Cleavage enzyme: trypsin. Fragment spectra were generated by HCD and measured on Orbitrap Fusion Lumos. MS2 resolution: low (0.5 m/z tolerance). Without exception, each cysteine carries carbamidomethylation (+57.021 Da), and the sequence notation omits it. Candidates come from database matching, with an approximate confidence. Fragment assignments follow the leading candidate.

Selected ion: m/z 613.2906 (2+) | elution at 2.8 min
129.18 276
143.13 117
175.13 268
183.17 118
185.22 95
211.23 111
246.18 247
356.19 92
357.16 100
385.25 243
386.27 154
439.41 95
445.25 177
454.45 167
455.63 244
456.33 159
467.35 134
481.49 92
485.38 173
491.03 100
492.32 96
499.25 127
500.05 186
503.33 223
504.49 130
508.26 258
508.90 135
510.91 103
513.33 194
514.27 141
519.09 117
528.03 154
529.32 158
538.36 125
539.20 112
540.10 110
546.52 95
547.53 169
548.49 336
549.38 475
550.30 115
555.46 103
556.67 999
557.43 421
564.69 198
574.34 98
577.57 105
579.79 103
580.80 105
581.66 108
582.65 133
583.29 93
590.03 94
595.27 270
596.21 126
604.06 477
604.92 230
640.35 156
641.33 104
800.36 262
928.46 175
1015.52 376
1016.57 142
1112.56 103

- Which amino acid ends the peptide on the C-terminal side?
  R, that is, arginine.

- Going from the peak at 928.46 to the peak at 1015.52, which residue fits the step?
  Observed difference: 87.06. Matching residue: serine (S). Residue mass: 87.03.

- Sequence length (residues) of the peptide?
  Residue count: 10.

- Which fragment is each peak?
  y1 = 175.13 | a2 = 183.17 | b2 = 211.23 | y2 = 246.18 | y4 = 503.33 | y8^2+ = 508.26 | y9^2+ = 556.67 | precursor-18^2+ = 604.06 | y5 = 640.35 | y6 = 800.36 | y7 = 928.46 | y8 = 1015.52 | y8 M+1 = 1016.57 | y9 = 1112.56

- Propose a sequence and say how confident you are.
  1. LPSQCHQEAR (very high, 99%)

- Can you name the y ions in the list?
  y1, y2, y4, y5, y6, y7, y8 and y9.

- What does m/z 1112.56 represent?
  The annotation at m/z 1112.56 is y9, which stands for the last 9 residues (PSQCHQEAR), charge 1+.

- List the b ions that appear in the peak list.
  b2.

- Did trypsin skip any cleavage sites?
  The peptide contains none.